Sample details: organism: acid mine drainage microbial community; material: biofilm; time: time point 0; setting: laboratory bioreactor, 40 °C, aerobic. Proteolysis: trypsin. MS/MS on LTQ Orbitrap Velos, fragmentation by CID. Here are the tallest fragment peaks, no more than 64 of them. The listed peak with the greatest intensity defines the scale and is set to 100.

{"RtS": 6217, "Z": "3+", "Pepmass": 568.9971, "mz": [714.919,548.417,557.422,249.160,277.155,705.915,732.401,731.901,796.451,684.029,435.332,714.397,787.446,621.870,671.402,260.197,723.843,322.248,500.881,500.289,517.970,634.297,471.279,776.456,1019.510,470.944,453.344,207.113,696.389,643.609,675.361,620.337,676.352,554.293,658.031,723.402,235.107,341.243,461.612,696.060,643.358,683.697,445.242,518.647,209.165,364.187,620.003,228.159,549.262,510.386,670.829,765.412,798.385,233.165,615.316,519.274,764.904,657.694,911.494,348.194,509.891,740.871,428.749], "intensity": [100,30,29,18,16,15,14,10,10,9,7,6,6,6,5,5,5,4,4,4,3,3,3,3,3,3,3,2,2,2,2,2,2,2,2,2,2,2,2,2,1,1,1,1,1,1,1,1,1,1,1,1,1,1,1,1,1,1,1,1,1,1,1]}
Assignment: LYSVDEAIALIKEIK
Conf.: 0.90
Mods: none
Calculated monoisotopic mass: 1703.9709 Da
Error: -0.9 ppm
Matched intensity: 51%
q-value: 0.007
Residues whose order the peaks leave open: D5-E13, I14-K15
Identified fragments:
249.160: a2
260.197: y2
277.155: b2
364.187: b3
445.242: b4-H2O
621.870: y11++
671.402: y12++
705.915: y13-H2O++
714.397: b13-H2O++
714.919: y13++
723.402: b13++
787.446: y14-H2O++
796.451: y14++